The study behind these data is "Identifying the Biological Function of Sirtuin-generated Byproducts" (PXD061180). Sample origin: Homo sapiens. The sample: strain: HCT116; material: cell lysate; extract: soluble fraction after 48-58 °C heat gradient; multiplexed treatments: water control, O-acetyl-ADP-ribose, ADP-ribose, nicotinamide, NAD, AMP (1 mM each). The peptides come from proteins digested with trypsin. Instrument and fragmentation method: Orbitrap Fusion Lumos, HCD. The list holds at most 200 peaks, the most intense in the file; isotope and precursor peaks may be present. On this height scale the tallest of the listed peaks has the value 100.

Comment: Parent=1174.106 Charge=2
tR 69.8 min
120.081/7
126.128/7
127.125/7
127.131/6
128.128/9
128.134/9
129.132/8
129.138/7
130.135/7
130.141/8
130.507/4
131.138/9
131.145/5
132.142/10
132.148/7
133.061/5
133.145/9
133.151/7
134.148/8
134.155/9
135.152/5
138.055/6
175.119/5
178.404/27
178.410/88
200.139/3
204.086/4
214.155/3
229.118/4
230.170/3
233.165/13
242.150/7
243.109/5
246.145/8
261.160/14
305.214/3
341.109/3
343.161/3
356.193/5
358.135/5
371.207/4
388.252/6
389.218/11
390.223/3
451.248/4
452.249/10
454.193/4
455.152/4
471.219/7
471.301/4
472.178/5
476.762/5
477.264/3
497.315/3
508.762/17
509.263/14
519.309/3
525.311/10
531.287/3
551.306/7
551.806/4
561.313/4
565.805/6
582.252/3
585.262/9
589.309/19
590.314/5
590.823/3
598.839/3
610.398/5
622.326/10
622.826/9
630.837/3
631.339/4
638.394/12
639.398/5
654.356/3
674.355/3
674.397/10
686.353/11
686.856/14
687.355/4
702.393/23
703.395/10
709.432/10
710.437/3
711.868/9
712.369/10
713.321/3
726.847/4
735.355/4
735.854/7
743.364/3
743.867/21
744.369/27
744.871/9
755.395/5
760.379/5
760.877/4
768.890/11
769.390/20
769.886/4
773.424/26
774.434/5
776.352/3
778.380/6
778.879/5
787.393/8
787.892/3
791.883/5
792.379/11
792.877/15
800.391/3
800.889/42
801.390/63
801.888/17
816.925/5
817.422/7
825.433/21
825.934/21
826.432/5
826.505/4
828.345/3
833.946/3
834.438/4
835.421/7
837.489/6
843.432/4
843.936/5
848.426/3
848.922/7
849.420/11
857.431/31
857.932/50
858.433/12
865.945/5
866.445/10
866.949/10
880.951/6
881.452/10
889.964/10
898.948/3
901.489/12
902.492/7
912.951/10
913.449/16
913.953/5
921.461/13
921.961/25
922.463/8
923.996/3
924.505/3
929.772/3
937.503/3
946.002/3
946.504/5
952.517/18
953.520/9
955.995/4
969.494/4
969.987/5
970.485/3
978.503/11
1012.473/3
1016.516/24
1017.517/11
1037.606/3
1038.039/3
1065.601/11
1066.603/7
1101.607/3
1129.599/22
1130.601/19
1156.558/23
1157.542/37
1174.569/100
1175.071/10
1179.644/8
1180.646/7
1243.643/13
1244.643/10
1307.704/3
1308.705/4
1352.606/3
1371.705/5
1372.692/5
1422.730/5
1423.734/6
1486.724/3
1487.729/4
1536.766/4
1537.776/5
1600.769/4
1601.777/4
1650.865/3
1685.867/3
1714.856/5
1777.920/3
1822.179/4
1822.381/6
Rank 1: [+304.2071]-M[+15.9949]HIAQDINQDNLQLFLN
Probability correct: 0.99
Competing matches: none
Mods: a TMTpro tag on the N-terminus and oxidation on M1
Share of listed intensity explained: 57%
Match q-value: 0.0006
Specificity: one end was not made by the enzyme
Fragment annotation: imm. F (120.081); tag reporter (126.128); tag reporter (127.125); tag reporter (127.131); tag reporter (128.128); tag reporter (128.134); tag reporter (129.132); tag reporter (129.138); tag reporter (130.135); tag reporter (130.141); tag reporter (131.138); tag reporter (131.145); tag reporter (132.142); tag reporter (132.148); tag reporter (133.145); tag reporter (133.151); tag reporter (134.148); tag reporter (134.155); tag reporter (135.152); y2-NH3+ (229.118); y2+ (246.145); whole tag (305.214); DIN internal (343.161); INQ internal (356.193); NQD internal (358.135); QLF internal (389.218); QLF internal iso1 (390.223); b1+ (452.249); QDIN internal (471.219); NQDN internal (472.178); b2-CH4SO+ (525.311); a2+ (561.313); b2+ (589.309); b2+ iso1 (590.314); b8++ (622.326); b8++ iso1 (622.826); b3-CH4SO+ (638.394); b3-CH4SO+ iso1 (639.398); a3+ (674.397); b9++ (686.353); b9++ iso1 (686.856); b9++ iso2 (687.355); b3+ (702.393); b3+ iso1 (703.395); b4-CH4SO+ (709.432); b4-CH4SO+ iso1 (710.437); b10-NH3++ (735.355); b10-NH3++ iso1 (735.854); b10++ (743.867); b10++ iso1 (744.369); b10++ iso2 (744.871); b4+ (773.424); b4+ iso1 (774.434); b11-H2O++ (791.883); b11-NH3++ (792.379); b11-NH3++ iso1 (792.877); b11++ (800.889); b11++ iso1 (801.390); b11++ iso2 (801.888); b5-CH4SO+ (837.489); b12-H2O++ (848.426); b12-NH3++ (848.922); b12-NH3++ iso1 (849.420); b12++ (857.431); b12++ iso1 (857.932); b12++ iso2 (858.433); b5+ (901.489); b5+ iso1 (902.492); b13-NH3++ (912.951); b13-NH3++ iso1 (913.449); b13-NH3++ iso2 (913.953); b13++ (921.461); b13++ iso1 (921.961); b13++ iso2 (922.463); b6-CH4SO+ (952.517); b6-CH4SO+ iso1 (953.520); b14-NH3++ (969.494); b14-NH3++ iso1 (969.987); b14-NH3++ iso2 (970.485); b6+ (1016.516); b6+ iso1 (1017.517); b7-CH4SO+ (1065.601); b7-CH4SO+ iso1 (1066.603); a7+ (1101.607); b7+ (1129.599); b7+ iso1 (1130.601); b8-CH4SO+ (1179.644); b8-CH4SO+ iso1 (1180.646); b8+ (1243.643); b8+ iso1 (1244.643); b9-CH4SO+ (1307.704); b9-CH4SO+ iso1 (1308.705); b9+ (1371.705); b10-CH4SO+ (1422.730); b10-CH4SO+ iso1 (1423.734); b10+ (1486.724); b10+ iso1 (1487.729); b11-CH4SO+ (1536.766); b11-CH4SO+ iso1 (1537.776); b11+ (1600.769); b11+ iso1 (1601.777); b13-CH4SO+ (1777.920)